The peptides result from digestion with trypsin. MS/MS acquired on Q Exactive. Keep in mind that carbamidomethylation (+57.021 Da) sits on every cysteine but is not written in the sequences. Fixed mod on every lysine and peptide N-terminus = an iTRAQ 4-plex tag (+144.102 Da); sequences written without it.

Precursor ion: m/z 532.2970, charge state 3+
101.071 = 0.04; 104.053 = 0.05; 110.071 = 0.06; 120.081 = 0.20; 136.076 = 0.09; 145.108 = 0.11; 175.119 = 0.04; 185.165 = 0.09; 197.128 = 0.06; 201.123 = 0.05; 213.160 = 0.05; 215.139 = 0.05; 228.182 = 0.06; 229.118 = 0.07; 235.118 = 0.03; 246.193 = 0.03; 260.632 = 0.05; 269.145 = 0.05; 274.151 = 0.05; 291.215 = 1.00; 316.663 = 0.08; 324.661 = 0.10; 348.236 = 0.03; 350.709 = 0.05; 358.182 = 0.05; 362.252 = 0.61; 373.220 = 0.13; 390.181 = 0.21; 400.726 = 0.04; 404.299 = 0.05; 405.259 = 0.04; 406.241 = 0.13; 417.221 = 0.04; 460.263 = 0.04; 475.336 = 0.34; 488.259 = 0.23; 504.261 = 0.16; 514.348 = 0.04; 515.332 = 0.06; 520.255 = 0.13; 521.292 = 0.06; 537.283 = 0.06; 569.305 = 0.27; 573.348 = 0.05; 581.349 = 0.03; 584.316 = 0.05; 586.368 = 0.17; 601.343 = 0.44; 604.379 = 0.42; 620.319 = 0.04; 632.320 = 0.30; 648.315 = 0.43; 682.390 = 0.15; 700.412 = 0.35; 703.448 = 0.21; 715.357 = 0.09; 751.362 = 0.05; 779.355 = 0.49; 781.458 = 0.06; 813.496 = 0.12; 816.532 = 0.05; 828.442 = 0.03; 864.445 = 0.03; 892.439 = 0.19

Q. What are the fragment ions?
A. {"y1": 291.22, "y2": 362.25, "y3": 475.34, "y4": 604.38, "y5": 703.45, "y6": 816.53, "b1": 274.15, "b2": 373.22, "b3": 520.26, "b4": 648.32, "b5": 779.36, "b6": 892.44, "y4-H2O": 586.37, "b4-CH4SO": 584.32, "b5-CH4SO": 715.36, "b6-CH4SO": 828.44, "a4": 620.32, "a5": 751.36, "a6": 864.45, "int. LV-CO": 185.17, "int. VE-CO": 201.12, "int. LV": 213.16, "int. VE": 229.12, "immonium Q": 101.07, "immonium M": 104.05, "intact tag": 145.11}

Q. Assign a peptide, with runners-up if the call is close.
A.
1. EVM[Oxidation]QMLVELAK (confidence 90%)
2. EVMQM[Oxidation]LVELAK (confidence 5%)